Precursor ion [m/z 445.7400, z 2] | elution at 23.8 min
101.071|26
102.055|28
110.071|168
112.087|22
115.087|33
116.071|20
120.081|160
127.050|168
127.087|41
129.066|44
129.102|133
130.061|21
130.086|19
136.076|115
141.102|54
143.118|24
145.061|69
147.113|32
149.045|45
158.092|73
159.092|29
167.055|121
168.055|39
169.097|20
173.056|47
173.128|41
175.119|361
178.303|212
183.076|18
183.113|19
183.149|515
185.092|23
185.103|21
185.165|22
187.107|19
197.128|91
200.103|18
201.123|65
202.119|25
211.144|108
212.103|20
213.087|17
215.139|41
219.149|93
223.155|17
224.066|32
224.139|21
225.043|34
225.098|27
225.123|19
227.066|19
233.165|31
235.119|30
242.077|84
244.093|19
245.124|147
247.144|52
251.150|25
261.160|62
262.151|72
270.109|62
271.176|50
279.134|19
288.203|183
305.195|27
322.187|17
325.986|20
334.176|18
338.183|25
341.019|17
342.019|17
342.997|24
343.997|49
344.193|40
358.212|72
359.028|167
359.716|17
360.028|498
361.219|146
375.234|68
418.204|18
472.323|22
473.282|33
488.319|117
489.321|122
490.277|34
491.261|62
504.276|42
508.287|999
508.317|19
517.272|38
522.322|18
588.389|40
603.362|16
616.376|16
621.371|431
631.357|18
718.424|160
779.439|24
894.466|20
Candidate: GDPIFVSR
Confidence: secure
PTMs: none | Molecular formula: C40H63N11O12 | Share of listed intensity explained: 39% | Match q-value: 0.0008 | Precursor neutral mass: 889.465 Da
Identified fragments: imm R-NH3 = 112.087; imm F = 120.081; a2 = 145.061; y1-NH3 = 158.092; b2 = 173.056; y1 = 175.119; y2-NH3 = 245.124; y2 = 262.151; b3 = 270.109; internal FVS = 334.176; y3-NH3 = 344.193; internal PIF = 358.212; y6++ = 359.716; y3 = 361.219; y4-H2O = 490.277; y4-NH3 = 491.261; y4 = 508.287; y5-H2O = 603.362; y5 = 621.371; y6 = 718.424

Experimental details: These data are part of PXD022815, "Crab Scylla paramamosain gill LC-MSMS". Organism: Scylla paramamosain. Label-free proteomics of mud crab gills to study responses to low (5 ppt) and high (33 ppt) salinity compared with 25 ppt control, after 6 hours and 10 days of exposure. Three individuals per group were sampled. Digestion: trypsin. Setup: Orbitrap Fusion Lumos, HCD.